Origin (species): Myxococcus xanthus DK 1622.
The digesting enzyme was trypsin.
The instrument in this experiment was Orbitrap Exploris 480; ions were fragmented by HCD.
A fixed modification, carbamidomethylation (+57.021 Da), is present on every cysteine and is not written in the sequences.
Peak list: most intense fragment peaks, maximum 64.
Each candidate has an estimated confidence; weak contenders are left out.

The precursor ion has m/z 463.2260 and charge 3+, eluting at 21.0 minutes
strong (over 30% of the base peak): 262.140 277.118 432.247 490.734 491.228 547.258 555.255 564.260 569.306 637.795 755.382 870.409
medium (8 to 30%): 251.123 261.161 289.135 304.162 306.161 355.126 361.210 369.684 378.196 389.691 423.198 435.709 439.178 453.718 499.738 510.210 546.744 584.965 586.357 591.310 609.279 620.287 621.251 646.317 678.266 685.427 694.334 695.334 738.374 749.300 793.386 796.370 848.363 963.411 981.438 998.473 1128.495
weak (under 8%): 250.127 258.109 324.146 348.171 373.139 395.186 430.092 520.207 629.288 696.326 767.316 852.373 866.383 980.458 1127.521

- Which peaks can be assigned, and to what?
  258.109 internal EQ | 261.161 b2 | 262.140 y2 | 277.118 internal FE | 324.146 internal WH | 355.126 internal EQD-H2O | 361.210 y3 | 369.684 y6-NH3²⁺ | 373.139 internal EQD | 378.196 y6²⁺ | 395.186 internal WHA | 423.198 internal HAVD | 432.247 y4 | 435.709 y7²⁺ | 490.734 y8-H2O²⁺ | 491.228 y8-NH3²⁺ | 499.738 y8²⁺ | 510.210 internal DWHA | 520.207 internal FEQD | 555.255 b9-NH3²⁺ | 564.260 y9²⁺ | 569.306 y5 | 629.288 y10-NH3²⁺ | 637.795 y10²⁺ | 694.334 precursor²⁺ | 755.382 y6 | 870.409 y7 | 980.458 y8-H2O | 981.438 y8-NH3 | 998.473 y8 | 1127.521 y9

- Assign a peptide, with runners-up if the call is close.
  LFEQDWHAVDK
Confidence: almost certain, 99%
Runners-up: none close

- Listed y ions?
  y2, y3, y4, y5, y6, y7, y8, y9 and y10.

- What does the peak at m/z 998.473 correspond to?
  m/z 998.473 = y8; the last 8 residues (QDWHAVDK), charge 1+.

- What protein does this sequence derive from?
  Uncharacterized protein (MXAN_6084, Q1CZF4), residues 84 to 94.

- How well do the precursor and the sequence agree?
  Against the calculated m/z of 463.2262, the error is -0.5 ppm.